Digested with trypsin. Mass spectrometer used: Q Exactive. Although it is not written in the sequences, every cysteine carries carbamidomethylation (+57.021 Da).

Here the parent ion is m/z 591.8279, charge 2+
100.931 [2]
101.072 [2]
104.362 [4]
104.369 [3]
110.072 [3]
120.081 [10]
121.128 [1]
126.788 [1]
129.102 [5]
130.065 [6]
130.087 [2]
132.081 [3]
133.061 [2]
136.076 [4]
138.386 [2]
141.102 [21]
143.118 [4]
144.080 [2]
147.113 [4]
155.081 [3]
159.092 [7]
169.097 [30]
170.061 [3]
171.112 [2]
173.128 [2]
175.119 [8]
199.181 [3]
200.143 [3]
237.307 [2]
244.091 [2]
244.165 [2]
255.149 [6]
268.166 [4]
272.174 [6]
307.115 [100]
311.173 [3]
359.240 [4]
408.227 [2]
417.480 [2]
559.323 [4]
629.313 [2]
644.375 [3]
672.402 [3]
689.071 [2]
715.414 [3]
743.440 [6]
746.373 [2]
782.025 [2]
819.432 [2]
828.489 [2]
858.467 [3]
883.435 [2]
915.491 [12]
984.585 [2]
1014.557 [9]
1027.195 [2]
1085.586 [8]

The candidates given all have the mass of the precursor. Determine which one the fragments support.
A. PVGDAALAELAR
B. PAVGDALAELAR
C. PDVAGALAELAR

B, sequence PAVGDALAELAR. Matched b and y ions by option: 6 for A, 11 for B and 6 for C.

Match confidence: confident, 99%
Explained peaks: 141.102 [a2]; 169.097 [b2]; 175.119 [y1]; 244.091 [internal-GDA]; 268.166 [b3]; 359.240 [y3]; 559.323 [y5]; 672.402 [y6]; 743.440 [y7]; 858.467 [y8]; 915.491 [y9]; 1014.557 [y10]; 1085.586 [y11]